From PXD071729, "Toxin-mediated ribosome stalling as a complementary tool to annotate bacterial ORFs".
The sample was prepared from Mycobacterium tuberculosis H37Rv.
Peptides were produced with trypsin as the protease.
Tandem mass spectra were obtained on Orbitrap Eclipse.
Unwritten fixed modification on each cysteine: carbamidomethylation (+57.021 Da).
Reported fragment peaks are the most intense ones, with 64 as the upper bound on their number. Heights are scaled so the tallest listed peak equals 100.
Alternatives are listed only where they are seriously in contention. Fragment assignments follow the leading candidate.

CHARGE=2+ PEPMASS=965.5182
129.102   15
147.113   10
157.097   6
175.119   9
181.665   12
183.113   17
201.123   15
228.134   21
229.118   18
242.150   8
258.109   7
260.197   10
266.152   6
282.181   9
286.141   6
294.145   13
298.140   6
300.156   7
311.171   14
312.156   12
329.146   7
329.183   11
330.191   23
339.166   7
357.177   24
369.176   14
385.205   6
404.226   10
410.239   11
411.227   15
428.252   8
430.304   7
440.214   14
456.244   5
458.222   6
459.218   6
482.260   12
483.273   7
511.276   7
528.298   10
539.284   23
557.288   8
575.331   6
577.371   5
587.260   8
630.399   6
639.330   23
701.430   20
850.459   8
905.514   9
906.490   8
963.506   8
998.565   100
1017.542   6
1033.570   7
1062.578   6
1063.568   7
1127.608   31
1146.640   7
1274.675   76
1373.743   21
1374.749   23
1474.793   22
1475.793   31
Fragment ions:
ion	m/z
y1	175.12
y4	404.23
y6	630.40
y7	701.43
y10	998.57
y11	1127.61
y12	1274.68
y13	1373.74
y14	1474.79
b3	228.13
b4	357.18
b5	456.24
b6	557.29
b4-H2O	339.17
b6-H2O	539.28
a4	329.18
a5	428.25
internal-GV-CO	129.10
internal-GV	157.10
internal-VT-H2O	183.11
internal-VT	201.12
internal-VE	229.12
internal-GVE	286.14
internal-EPA	298.14
internal-PAEA	369.18
internal-GVEV	385.21
internal-PAEAL	482.26
y13 iso1	1374.75
y14 iso1	1475.79
Match: AGVEVTVFEPAEALITAGR 0.99
PTMs: none | Monoisotopic mass: 1929.0207 Da | Error: +0.6 ppm | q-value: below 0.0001